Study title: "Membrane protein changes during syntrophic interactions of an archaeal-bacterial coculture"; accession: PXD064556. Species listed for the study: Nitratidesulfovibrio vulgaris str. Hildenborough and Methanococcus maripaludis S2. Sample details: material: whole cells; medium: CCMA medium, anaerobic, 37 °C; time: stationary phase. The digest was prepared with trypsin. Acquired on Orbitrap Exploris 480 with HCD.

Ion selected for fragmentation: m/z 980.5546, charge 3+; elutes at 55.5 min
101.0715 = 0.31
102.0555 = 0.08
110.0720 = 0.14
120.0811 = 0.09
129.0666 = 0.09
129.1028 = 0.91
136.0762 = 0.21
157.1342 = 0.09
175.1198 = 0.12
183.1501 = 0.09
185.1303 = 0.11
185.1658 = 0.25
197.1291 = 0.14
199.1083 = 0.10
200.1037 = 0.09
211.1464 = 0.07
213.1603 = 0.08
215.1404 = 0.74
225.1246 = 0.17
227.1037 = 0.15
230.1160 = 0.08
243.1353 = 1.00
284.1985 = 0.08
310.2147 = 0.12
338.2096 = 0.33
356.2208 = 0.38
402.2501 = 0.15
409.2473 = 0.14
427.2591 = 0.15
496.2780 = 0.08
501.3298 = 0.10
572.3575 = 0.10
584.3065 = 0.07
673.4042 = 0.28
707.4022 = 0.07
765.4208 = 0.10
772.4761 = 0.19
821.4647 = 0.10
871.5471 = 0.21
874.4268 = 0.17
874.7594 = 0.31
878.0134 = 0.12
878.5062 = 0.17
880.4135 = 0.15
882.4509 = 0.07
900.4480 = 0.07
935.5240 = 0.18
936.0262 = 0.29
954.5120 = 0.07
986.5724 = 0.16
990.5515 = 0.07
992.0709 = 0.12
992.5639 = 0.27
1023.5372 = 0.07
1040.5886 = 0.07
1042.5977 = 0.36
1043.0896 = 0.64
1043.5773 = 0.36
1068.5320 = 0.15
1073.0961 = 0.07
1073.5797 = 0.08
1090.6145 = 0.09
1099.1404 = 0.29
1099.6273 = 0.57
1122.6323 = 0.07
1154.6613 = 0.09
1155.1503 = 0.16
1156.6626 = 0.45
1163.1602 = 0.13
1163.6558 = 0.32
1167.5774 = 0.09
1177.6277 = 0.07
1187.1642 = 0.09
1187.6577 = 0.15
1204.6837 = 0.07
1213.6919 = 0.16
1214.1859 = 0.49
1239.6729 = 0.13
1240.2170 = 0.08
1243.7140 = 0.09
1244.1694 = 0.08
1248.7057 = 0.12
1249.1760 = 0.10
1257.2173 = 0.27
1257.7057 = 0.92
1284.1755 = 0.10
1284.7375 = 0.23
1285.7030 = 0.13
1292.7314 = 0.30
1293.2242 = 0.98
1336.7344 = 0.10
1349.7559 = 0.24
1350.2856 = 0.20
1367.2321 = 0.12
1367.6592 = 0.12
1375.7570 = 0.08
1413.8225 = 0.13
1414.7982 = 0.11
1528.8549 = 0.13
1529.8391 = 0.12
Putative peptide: ELIASTQLTIDLLDEKGLDVVTAVINR (99%)
Modifications: none | Chemical formula: C129H223N33O44 | Explained intensity: 45% | Backbone bonds with an ion: 21 of 26 | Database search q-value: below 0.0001 | Organism: Nitratidesulfovibrio vulgaris | Order taken from the database: E1-L2, E15-K16, G17-L18, A23-V24, I25-N26
Ions assigned: 101.0715 is imm. Q, 102.0555 is a1, 157.1342 is internal IA-CO, 175.1198 is y1, 185.1303 is internal IA, 185.1658 is internal VI-CO, 213.1603 is internal VI, 215.1404 is a2, 225.1246 is b2-H2O, 230.1160 is internal TQ, 243.1353 is b2, 284.1985 is internal AVI, 338.2096 is b3-H2O, 356.2208 is b3, 402.2501 is y3, 409.2473 is b4-H2O, 427.2591 is b4, 496.2780 is b5-H2O, 572.3575 is y5, 673.4042 is y6, 707.4022 is y13++, 772.4761 is y7, 821.4647 is y15++, 871.5471 is y8, 878.0134 is y16++, 935.5240 is y17++, 936.0262 is y17++ isotope, 986.5724 is y9, 992.0709 is y18++, 1042.5977 is y19++, 1090.6145 is y20-NH3++, 1099.1404 is y20++, 1154.6613 is y21-NH3++, 1156.6626 is y11, 1163.1602 is y21++, 1163.6558 is y21++ isotope, 1204.6837 is y22-H2O++, 1213.6919 is y22++, 1248.7057 is y23-NH3++, 1257.2173 is y23++, 1292.7314 is y24++, 1413.8225 is y13, 1528.8549 is y14